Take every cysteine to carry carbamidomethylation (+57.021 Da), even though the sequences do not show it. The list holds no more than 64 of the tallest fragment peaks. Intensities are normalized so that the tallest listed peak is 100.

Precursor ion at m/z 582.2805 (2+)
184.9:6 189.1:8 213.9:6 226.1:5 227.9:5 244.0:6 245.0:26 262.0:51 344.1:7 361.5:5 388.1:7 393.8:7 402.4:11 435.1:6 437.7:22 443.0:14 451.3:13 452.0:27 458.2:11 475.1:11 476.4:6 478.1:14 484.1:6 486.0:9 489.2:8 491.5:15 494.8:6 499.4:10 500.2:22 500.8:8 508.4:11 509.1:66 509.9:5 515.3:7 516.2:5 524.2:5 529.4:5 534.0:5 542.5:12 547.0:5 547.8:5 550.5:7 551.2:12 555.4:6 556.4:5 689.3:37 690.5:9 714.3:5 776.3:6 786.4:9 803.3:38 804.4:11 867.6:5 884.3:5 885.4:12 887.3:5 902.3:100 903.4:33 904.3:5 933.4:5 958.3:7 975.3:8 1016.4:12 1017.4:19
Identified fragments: {"902.3": "b9+", "509.1": "b10++", "262.0": "y2+", "803.3": "b8+", "689.3": "b7+", "903.4": "b9+ 13C", "245.0": "y2-NH3+", "1016.4": "b10+", "885.4": "b9-NH3+", "804.4": "b8+ 13C", "402.4": "b8++", "475.1": "y4+", "786.4": "b8-NH3+", "690.5": "b7+ 13C", "189.1": "b2+", "489.2": "b5+", "975.3": "y9+", "388.1": "b4+", "344.1": "y3-NH3+", "958.3": "y9-NH3+", "776.3": "y7+", "244.0": "y2-H2O+", "884.3": "b9-H2O+", "887.3": "y8-NH3+"}
Peptide candidates:
#1 TSAKTAENVNE (0.99)
Chemical formula: C46H78N14O21
Theoretical neutral mass: 1162.5466 Da
Error: -0.1 ppm
Intensity explained: 58%
Backbone bonds with an ion: 7 of 10
Source protein: GTP-binding protein ypt5 (ypt5, P36586)
Protein positions: 158-168
Precursor neutral mass: 1162.546 Da

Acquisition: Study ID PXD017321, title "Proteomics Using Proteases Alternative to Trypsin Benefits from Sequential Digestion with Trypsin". Organism of origin: Schizosaccharomyces pombe OY26. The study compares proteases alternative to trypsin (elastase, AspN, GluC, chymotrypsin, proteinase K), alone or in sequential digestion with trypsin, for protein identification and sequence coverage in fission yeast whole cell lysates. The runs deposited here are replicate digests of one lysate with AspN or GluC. Sample details: strain: oy26; material: whole cell lysate; extract: in-gel digest with GluC. The digest was prepared with Glu-C. Note that the data were acquired on LTQ Orbitrap Elite with CID fragmentation. Fragment tolerance: 0.5 m/z.